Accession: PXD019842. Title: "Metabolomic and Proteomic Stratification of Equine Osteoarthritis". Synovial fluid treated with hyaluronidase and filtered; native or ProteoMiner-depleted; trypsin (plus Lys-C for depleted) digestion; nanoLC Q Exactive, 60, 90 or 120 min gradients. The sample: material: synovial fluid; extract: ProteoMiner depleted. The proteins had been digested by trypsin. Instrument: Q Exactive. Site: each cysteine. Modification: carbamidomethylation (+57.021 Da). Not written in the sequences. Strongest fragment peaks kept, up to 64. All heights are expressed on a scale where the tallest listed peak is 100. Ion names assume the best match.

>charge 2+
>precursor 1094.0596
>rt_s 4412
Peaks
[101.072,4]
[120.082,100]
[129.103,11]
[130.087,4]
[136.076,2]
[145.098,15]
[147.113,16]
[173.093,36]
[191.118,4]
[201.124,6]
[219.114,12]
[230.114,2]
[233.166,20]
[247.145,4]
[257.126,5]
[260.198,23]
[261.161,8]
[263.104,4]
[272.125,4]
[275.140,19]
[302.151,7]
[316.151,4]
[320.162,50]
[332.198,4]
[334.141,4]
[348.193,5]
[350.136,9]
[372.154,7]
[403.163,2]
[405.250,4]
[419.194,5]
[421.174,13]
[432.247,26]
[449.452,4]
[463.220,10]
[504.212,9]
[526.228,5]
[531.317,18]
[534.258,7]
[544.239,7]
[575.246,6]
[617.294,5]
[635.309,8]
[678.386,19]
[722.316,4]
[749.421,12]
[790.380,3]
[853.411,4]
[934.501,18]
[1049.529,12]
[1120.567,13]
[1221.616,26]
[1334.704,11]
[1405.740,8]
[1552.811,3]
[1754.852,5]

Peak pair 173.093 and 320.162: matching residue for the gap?
That is a gap of 147.069, so it matches phenylalanine (F) (residue mass 147.068).

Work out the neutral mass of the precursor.
2186.105 Da [(m/z − 1.00728) × 2].

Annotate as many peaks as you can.
101.072 (imm Q), 120.082 (imm F), 129.103 (y1-H2O), 130.087 (y1-NH3), 145.098 (a2), 147.113 (y1), 173.093 (b2), 191.118 (internal-AF-CO), 201.124 (internal-IS), 219.114 (internal-AF), 233.166 (internal-FI-CO), 247.145 (internal-FV), 257.126 (internal-GQA), 260.198 (y2), 261.161 (internal-FI), 263.104 (internal-DF), 272.125 (internal-VGD), 302.151 (b3-H2O), 316.151 (internal-ISD), 320.162 (b3), 332.198 (internal-AFI), 334.141 (internal-DFA), 348.193 (internal-FIS), 350.136 (internal-SDF), 372.154 (internal-ADGQ), 419.194 (internal-FVGD), 421.174 (internal-SDFA), 432.247 (y4), 463.220 (internal-FISD), 531.317 (y5), 617.294 (b6-H2O), 635.309 (b6), 678.386 (y6), 749.421 (y7), 853.411 (b8), 934.501 (y9), 1049.529 (y10), 1120.567 (y11), 1221.616 (y12), 1334.704 (y13), 1405.740 (y14), 1552.811 (y15), 1754.852 (y17)

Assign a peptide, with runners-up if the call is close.
TAFISDFAITADGQAFVGDIK
Posterior probability: 99%
Also possible: none

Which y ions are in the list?
y1, y2, y4, y5, y6, y7, y9, y10, y11, y12, y13, y14, y15 and y17.

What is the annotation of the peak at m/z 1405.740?
Peak at m/z 1405.740, assigned y14: the last 14 residues (AITADGQAFVGDIK), charge 1+.

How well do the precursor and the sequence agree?
Calc. m/z 1094.0521, error +6.9 ppm.